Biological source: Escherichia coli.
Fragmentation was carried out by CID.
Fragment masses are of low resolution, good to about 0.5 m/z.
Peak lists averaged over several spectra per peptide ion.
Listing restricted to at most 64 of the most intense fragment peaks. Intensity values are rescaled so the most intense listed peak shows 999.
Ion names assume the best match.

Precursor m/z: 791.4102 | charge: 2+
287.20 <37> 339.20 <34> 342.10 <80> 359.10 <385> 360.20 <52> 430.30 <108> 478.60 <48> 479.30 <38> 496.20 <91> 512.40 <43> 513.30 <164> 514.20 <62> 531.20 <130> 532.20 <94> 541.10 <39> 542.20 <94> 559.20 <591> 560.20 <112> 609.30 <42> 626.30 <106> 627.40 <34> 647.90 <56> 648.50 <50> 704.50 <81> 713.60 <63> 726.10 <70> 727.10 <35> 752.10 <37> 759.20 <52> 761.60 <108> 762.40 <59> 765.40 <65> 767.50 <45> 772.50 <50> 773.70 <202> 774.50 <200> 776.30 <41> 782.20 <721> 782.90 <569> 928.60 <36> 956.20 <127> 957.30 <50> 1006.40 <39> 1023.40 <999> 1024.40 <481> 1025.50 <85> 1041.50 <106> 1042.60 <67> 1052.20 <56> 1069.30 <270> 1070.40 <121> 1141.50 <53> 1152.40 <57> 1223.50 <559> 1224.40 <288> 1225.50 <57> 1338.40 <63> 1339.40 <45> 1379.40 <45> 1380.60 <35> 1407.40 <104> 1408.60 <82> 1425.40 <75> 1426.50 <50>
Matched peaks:
b3-NH3 342.10
b3 359.10
b3 iso1 360.20
b4 430.30
y4-NH3 496.20
y8(2+) 512.40
y4 513.30
y4 iso1 514.20
a5 531.20
b5-H2O 541.10
b5-NH3 542.20
b5 559.20
b5 iso1 560.20
y5-NH3 609.30
y5 626.30
y5 iso1 627.40
b12(2+) or y12-H2O(2+) 704.50
b7-NH3 776.30
precursor-H2O(2+) 782.20
b8 956.20
b8 iso1 957.30
y8-NH3 1006.40
y8 1023.40
y8 iso1 1024.40
b9 1069.30
b9 iso1 1070.40
y9 1152.40
y10 1223.50
y10 iso1 1224.40
b12 1407.40
b12 iso1 1408.60
Proposed peptides: {"RSDAEPHYLPQLR": 0.99}
Monoisotopic mass: 1580.8059 Da | Backbone bonds with an ion: 6 of 12